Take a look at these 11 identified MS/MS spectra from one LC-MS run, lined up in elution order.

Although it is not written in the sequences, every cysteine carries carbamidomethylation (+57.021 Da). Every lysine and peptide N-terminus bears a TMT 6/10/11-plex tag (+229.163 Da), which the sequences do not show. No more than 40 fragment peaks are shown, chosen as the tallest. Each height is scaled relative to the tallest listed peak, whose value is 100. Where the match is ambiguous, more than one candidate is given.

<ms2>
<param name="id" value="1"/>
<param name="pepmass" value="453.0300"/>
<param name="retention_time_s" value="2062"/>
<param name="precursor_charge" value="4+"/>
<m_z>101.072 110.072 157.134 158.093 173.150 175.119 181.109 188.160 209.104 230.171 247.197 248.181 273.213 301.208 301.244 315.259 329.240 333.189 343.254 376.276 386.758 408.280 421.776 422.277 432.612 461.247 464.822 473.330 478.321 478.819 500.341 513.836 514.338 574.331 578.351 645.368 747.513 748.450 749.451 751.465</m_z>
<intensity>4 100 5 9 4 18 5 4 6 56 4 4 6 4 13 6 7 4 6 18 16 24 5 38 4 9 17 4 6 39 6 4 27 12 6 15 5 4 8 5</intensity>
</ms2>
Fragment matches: 101.072 = Q immonium, 110.072 = H immonium, 158.093 = y1-NH3, 175.119 = y1, 181.109 = AH-CO internal, 209.104 = AH internal, 230.171 = whole tag, 273.213 = a1, 301.208 = b1, 333.189 = y3, 386.758 = b3(2+), 422.277 = b4(2+), 461.247 = y4, 478.819 = b5(2+), 514.338 = b6(2+), 574.331 = y5, 645.368 = y6
Shortlist: {"AKNALAHALQSAR": 0.99}

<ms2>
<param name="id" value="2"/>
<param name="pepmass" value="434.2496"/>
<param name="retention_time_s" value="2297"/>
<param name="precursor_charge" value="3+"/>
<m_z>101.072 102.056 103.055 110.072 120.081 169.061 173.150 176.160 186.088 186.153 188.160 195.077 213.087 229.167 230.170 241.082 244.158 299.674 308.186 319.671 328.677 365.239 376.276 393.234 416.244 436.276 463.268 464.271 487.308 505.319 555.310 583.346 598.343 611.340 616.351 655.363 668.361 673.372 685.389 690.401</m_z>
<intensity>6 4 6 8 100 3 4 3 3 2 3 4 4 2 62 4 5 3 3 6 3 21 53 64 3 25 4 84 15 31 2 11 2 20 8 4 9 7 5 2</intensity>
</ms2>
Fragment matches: 101.072 = Q immonium, 102.056 = E immonium, 120.081 = F immonium, 186.088 = GQ internal, 230.170 = whole tag, 244.158 = y2-H2O(2+), 308.186 = y3-H2O(2+), 365.239 = a1, 376.276 = y1, 393.234 = b1, 436.276 = a2, 464.271 = b2, 487.308 = y2-H2O, 505.319 = y2, 583.346 = a3, 611.340 = b3, 616.351 = y3-NH3, 668.361 = b4, 673.372 = y4-NH3, 690.401 = y4
Shortlist: {"YAFGQEK": 0.99}

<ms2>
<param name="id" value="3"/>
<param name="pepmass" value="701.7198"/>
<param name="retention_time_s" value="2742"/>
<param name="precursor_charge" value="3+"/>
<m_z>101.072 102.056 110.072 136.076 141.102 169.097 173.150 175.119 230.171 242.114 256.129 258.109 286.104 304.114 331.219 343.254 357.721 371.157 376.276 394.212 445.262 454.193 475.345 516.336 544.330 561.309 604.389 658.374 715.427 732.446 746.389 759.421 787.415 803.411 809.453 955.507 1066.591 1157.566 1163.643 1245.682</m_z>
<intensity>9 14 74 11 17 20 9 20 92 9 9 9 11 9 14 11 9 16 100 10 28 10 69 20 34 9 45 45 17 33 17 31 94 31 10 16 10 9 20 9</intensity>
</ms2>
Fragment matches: 101.072 = Q immonium, 102.056 = E immonium, 141.102 = PA-CO internal, 169.097 = PA internal, 230.171 = whole tag, 256.129 = PAS internal, 258.109 = QE internal, 286.104 = SDT-H2O internal, 304.114 = SDT internal, 331.219 = b1, 357.721 = y4-H2O(2+), 371.157 = PASD internal, 376.276 = y1, 445.262 = b2, 475.345 = y2, 516.336 = a3, 544.330 = b3, 604.389 = y3, 658.374 = b4, 715.427 = y4-NH3, 732.446 = y4, 759.421 = a5, 787.415 = b5, 955.507 = b7, 1157.566 = b9
Shortlist: {"TNVNEPASDTLQEVK": 0.99}
Probably co-isolated: TTEAGGGHPSGIYSAIISR (3+, m/z 701.71): 175.119 = y1, 561.309 = b3, 746.389 = b6, 803.411 = b7, 809.453 = y7, 1066.591 = y10, 1163.643 = y11

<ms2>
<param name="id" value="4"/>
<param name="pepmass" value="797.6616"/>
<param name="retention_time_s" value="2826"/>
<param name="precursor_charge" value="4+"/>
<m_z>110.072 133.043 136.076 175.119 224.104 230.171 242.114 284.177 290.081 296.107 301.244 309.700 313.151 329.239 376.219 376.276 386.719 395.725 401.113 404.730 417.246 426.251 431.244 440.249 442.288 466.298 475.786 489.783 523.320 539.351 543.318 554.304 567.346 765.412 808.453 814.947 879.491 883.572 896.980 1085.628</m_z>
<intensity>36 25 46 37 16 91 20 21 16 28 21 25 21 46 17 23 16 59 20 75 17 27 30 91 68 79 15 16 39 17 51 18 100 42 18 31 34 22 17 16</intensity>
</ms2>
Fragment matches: 110.072 = H immonium, 133.043 = C(cam) immonium, 136.076 = Y immonium, 175.119 = y1, 224.104 = PSG-H2O internal, 230.171 = whole tag, 242.114 = PSG internal, 284.177 = b3(2+), 290.081 = EC internal, 301.244 = a1, 313.151 = PSGA internal, 329.239 = b1, 376.219 = b5(2+), 395.725 = b6-H2O(2+), 404.730 = b6(2+), 431.244 = b7-H2O(2+), 440.249 = b7(2+), 442.288 = y5(2+), 466.298 = b2, 489.783 = b8(2+), 539.351 = a3, 543.318 = y7(2+), 554.304 = b9(2+), 567.346 = b3, 765.412 = y11(2+), 808.453 = b6, 814.947 = y12(2+), 879.491 = b7, 883.572 = y5, 1085.628 = y7
Shortlist: {"VHTPSGAVEECYVSELDSDKHTIR": 0.99}

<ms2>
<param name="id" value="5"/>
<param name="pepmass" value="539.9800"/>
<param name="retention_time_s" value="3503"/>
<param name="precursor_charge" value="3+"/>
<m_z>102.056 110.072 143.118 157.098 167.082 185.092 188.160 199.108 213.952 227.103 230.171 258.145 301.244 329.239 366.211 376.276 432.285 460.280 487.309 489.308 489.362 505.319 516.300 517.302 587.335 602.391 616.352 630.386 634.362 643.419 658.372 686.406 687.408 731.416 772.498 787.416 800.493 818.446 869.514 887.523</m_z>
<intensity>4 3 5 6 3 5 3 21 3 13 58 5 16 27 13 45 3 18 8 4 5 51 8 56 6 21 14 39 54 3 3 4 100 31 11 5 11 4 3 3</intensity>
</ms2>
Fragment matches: 102.056 = E immonium, 157.098 = SP-CO internal, 167.082 = SP-H2O internal, 185.092 = SP internal, 199.108 = PE-CO internal, 227.103 = PE internal, 230.171 = whole tag, 258.145 = GLS internal, 301.244 = a1, 329.239 = b1, 366.211 = y4(2+), 376.276 = y1, 432.285 = a2, 460.280 = b2, 487.309 = y2-H2O, 489.308 = a3, 505.319 = y2, 517.302 = b3, 602.391 = a4, 616.352 = y3-H2O, 630.386 = b4, 634.362 = y3, 687.408 = b5, 731.416 = y4, 772.498 = a6, 800.493 = b6, 818.446 = y5, 869.514 = b7-H2O, 887.523 = b7
Shortlist: {"VMGLGLSPEEK": 0.90}

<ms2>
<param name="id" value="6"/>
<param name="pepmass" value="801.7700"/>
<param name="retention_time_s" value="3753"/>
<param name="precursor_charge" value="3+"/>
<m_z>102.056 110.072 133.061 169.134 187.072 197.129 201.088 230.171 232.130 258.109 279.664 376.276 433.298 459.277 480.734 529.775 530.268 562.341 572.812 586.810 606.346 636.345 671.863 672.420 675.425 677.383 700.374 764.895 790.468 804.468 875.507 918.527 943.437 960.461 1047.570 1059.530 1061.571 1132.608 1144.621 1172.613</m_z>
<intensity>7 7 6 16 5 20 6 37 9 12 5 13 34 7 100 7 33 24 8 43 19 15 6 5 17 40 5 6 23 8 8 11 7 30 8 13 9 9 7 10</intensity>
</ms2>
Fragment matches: 102.056 = E immonium, 187.072 = AD internal, 201.088 = EA internal, 230.171 = whole tag, 258.109 = AGE internal, 279.664 = b3(2+), 376.276 = y1, 433.298 = y2, 480.734 = b7(2+), 530.268 = b8(2+), 562.341 = y3, 586.810 = b9(2+), 636.345 = b10(2+), 671.863 = b11(2+), 675.425 = y4, 700.374 = b12(2+), 764.895 = b13(2+), 804.468 = y5, 875.507 = y6, 943.437 = b7-NH3, 960.461 = b7, 1059.530 = b8, 1061.571 = y8, 1132.608 = y9, 1144.621 = a9, 1172.613 = b9
Shortlist: {"GRDSEADVLVAGEAELEGK": 0.99}

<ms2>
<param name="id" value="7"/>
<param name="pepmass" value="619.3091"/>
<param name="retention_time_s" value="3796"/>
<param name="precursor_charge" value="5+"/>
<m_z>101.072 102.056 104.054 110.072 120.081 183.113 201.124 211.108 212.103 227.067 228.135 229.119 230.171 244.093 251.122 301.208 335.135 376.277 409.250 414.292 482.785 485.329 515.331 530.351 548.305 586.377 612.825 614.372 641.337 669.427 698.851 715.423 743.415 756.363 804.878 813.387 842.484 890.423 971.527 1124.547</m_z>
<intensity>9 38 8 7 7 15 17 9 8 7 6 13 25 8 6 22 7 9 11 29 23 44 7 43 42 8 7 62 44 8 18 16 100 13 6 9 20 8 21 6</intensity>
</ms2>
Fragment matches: 101.072 = Q immonium, 102.056 = E immonium, 104.054 = M immonium, 120.081 = F immonium, 201.124 = EV-CO internal, 211.108 = EV-H2O internal, 212.103 = PN internal, 228.135 = VQ internal, 229.119 = EV internal, 230.171 = whole tag, 244.093 = QD internal, 301.208 = b1, 376.277 = y1, 409.250 = y5(2+), 414.292 = b2, 482.785 = y6(2+), 485.329 = b3, 530.351 = y3, 548.305 = y7(2+), 586.377 = a4, 612.825 = y8(2+), 614.372 = b4, 641.337 = y9(2+), 669.427 = y4-NH3, 698.851 = y10(2+), 715.423 = a5, 743.415 = b5, 756.363 = y11(2+), 804.878 = y12-NH3(2+), 813.387 = y12(2+), 842.484 = b6, 890.423 = y14(2+), 971.527 = b7
Shortlist: {"ALAEEVEVQDGPNDDGEMFMRPGK": 0.99}

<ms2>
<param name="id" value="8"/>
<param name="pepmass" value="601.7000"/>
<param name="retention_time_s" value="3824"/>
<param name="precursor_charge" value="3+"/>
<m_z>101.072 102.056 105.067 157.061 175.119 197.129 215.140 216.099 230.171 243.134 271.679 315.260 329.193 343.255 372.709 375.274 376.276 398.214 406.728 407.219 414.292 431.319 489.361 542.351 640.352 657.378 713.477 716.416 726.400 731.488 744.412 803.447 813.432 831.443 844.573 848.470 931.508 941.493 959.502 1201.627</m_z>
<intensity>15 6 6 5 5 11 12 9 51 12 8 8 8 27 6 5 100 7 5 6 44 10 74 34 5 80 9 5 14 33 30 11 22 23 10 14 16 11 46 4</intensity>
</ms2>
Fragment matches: 101.072 = Q immonium, 102.056 = E immonium, 215.140 = IE-CO internal, 216.099 = SQ internal, 230.171 = whole tag, 243.134 = IE internal, 315.260 = a1, 343.255 = b1, 376.276 = y1, 414.292 = b2, 489.361 = y2, 542.351 = b3, 640.352 = b4-NH3, 657.378 = b4, 713.477 = y4-H2O, 716.416 = a5, 726.400 = b5-H2O, 731.488 = y4, 744.412 = b5, 803.447 = a6, 813.432 = b6-H2O, 831.443 = b6, 844.573 = y5, 931.508 = a7, 941.493 = b7-H2O, 959.502 = b7, 1201.627 = b9
Shortlist: {"LAQDSSQIELLK": 0.90}

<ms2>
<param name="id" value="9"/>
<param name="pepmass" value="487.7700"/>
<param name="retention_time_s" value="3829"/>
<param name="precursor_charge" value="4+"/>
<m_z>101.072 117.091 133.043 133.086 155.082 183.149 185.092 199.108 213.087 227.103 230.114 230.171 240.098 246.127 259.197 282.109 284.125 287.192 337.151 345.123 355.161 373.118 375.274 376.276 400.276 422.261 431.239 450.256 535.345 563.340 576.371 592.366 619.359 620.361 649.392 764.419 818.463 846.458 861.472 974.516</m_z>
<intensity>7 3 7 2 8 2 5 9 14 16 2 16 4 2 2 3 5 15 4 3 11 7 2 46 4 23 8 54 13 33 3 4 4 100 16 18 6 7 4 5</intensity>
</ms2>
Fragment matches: 101.072 = Q immonium, 133.043 = C(cam) immonium, 155.082 = GP internal, 185.092 = PD-CO internal, 199.108 = PE-CO internal, 213.087 = PD internal, 227.103 = PE internal, 230.171 = whole tag, 259.197 = a1, 284.125 = GPE internal, 287.192 = b1, 337.151 = PEQ-H2O internal, 355.161 = PEQ internal, 373.118 = PDC internal, 376.276 = y1, 422.261 = a2, 431.239 = y5(2+), 450.256 = b2, 535.345 = a3, 563.340 = b3, 592.366 = a4, 620.361 = b4, 649.392 = y3, 764.419 = y4, 818.463 = a6, 846.458 = b6, 861.472 = y5, 974.516 = b7
Shortlist: {"GYLGPEQLPDCLK": 0.90}

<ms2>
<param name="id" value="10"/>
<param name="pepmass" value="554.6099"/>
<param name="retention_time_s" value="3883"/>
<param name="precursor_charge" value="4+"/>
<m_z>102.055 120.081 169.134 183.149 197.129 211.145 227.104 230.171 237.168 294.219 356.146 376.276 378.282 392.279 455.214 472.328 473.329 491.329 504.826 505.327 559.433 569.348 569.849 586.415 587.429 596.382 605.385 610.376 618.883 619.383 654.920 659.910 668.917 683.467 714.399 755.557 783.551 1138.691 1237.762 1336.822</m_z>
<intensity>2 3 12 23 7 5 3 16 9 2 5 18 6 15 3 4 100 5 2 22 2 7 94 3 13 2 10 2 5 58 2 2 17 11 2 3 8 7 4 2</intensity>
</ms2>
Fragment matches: 102.055 = E immonium, 169.134 = PV-CO internal, 183.149 = PI-CO internal, 197.129 = PV internal, 211.145 = PI internal, 227.104 = PE internal, 230.171 = whole tag, 237.168 = y2(2+), 294.219 = b1(2+), 356.146 = PEE internal, 376.276 = y1, 392.279 = b3(2+), 455.214 = VPEE internal, 473.329 = y2, 505.327 = b5(2+), 559.433 = a1, 569.849 = b6(2+), 586.415 = y3, 587.429 = b1, 610.376 = b7-H2O(2+), 619.383 = b7(2+), 659.910 = b8-H2O(2+), 668.917 = b8(2+), 683.467 = y4, 755.557 = a3, 783.551 = b3, 1138.691 = b6, 1237.762 = b7, 1336.822 = b8
Shortlist: {"KPVPEEVVPVPIPK": 0.99}

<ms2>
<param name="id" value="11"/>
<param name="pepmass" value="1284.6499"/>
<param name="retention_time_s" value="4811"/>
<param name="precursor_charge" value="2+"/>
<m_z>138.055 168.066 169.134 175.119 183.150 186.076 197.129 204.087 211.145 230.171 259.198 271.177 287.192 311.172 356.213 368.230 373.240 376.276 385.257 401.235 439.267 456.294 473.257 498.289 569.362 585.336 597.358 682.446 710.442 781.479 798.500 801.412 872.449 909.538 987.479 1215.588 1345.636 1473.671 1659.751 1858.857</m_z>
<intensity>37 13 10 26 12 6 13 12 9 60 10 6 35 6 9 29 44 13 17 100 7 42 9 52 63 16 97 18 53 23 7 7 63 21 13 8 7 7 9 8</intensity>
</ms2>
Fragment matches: 169.134 = PV-CO internal, 175.119 = y1, 183.150 = PL-CO internal, 197.129 = PV internal, 211.145 = PL internal, 230.171 = whole tag, 259.198 = a1, 271.177 = y2-NH3, 287.192 = b1, 311.172 = NPV internal, 368.230 = y3-NH3, 373.240 = a2, 385.257 = y3, 401.235 = b2, 439.267 = y4-NH3, 456.294 = y4, 498.289 = b3, 569.362 = a4, 585.336 = y5, 597.358 = b4, 682.446 = a5, 710.442 = b5, 781.479 = b6, 801.412 = y7, 872.449 = y8, 909.538 = b7, 987.479 = y9, 1215.588 = y11, 1473.671 = y13, 1659.751 = y14, 1858.857 = y16
Shortlist: {"GNPVIAQWEEVEDASEEAPLR": 0.99}

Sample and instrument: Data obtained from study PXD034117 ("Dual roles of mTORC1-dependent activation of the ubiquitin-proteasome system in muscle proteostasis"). The sample was taken from Mus musculus. Proteomics of mouse muscle with chronic mTORC1 stimulation through muscle-specific Tsc1 deletion, with or without PKB/Akt stimulation, compared with controls. The study tests how mTORC1 drives ubiquitin-proteasome system stimulation and muscle atrophy. Sample details: material: skeletal muscle. The digest was prepared with trypsin. Spectrometer: Q Exactive HF.